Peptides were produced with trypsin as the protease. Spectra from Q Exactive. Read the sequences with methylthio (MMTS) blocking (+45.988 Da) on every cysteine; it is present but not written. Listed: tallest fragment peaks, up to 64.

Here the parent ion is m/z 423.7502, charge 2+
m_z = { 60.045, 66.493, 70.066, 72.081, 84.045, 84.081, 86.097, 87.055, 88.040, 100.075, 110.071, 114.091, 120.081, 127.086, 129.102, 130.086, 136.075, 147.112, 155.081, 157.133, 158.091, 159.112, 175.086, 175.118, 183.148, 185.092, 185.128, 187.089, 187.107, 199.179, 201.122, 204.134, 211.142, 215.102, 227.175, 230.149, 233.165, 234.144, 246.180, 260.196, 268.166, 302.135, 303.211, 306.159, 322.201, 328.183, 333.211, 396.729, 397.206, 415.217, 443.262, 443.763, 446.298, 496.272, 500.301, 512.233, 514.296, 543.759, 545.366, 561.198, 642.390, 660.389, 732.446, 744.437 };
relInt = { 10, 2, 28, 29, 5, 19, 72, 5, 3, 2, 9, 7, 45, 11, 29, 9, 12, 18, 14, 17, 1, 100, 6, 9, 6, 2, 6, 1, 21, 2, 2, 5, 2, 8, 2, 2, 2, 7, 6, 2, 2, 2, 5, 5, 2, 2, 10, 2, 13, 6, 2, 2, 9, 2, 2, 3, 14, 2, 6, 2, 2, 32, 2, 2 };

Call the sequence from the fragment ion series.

The precursor at m/z 423.7502, charge 2+, has a neutral mass of 845.486 Da.

Starting from water plus a proton (19.018), the y series reads from the C-terminus:
y1 147.112: +128.094 = K
y2 246.180: +99.068 = V
y3 333.211: +87.031 = S
y4 446.298: +113.087 = L/I
y5 545.366: +99.068 = V
y6 660.389: +115.023 = D
Taking the last y ion from MH+ leaves 186.10 = possibly S + V (order not shown)

b series, N-terminal residue first, counted from a proton (1.007):
b2 187.107: +186.100 = possibly S + V (order not shown)
b3 302.135: +115.028 = D

The steps fix [gap 186.100]DVLSVK, where a mass stands for residues that they leave open. Mass does not tell L from I, so L stands for either.

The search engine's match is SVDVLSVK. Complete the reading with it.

SV accounts for the 186.100 gap (calc. 186.100).
Calculated mass 845.486 Da; observed 845.486 Da.

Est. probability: 0.99
Peak assignments: 147.11 = y1 +K, 246.18 = y2 +V, 333.21 = y3 +S, 446.30 = y4 +L, 545.37 = y5 +V, 660.39 = y6 +D, 187.11 = b2 +SV, 302.14 = b3 +D, 129.10 = y1-H2O, 130.09 = y1-NH3, 642.39 = y6-H2O, 496.27 = b5-H2O, 60.05 = a1, 159.11 = a2, 201.12 = int(LS), 215.10 = int(VD), 328.18 = int(DVL), 415.22 = int(DVLS), 72.08 = immonium V, 84.08 = immonium K-NH3, 86.10 = immonium L/I, 88.04 = immonium D